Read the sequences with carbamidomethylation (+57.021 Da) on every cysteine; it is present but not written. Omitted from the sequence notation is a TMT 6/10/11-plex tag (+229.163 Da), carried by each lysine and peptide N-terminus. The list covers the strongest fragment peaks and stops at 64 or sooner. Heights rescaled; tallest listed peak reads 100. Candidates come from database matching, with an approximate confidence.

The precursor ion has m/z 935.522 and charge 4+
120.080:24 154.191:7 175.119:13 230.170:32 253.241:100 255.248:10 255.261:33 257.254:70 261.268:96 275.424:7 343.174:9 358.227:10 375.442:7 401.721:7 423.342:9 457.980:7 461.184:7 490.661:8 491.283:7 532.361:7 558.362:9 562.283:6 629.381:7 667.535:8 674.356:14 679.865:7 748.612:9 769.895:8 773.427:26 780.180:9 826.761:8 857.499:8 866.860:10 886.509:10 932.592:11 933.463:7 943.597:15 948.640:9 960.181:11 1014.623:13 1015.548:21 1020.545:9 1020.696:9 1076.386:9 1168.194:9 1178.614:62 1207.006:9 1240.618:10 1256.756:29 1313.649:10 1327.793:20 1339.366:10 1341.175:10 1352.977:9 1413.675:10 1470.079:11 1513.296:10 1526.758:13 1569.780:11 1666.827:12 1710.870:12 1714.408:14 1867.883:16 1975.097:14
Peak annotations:
| m/z | ion |
|---|---|
| 120.080 | imm F |
| 175.119 | y1 |
| 230.170 | intact tag |
| 343.174 | y3-17 |
| 358.227 | b1 |
| 674.356 | y6 |
| 773.427 | y7 |
| 886.509 | y8 |
| 943.597 | b4 |
| 1014.623 | b5 |
| 1015.548 | y9 |
| 1178.614 | y10 |
| 1256.756 | b7 |
| 1327.793 | b8 |
Sequences that fit: {"QKVEAIEAITGFETNNKYEIVNSLGQR": 0.90}
Mods: only the fixed ones | Chemical formula: C157[13C]12H275N40[15N]3O51 | Calculated monoisotopic mass: 3738.0561 Da | Intensity explained: 29% | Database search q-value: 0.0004 | Protein: Phospholipid scramblase (MGAL_10B076445, A0A8B6E707) | Position in protein: 59-85 | Taxon: Mytilus galloprovincialis | Order not fixed by the main ion series: K2-E4, I6-E7, I9-K17, N22-Q26

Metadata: Sample source (organism): Mytilus galloprovincialis. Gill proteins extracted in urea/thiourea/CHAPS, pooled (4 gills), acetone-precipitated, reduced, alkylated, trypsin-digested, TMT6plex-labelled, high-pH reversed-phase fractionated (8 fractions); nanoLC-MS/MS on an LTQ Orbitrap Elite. The protease used was trypsin. Mass spectrometer: LTQ Orbitrap Elite.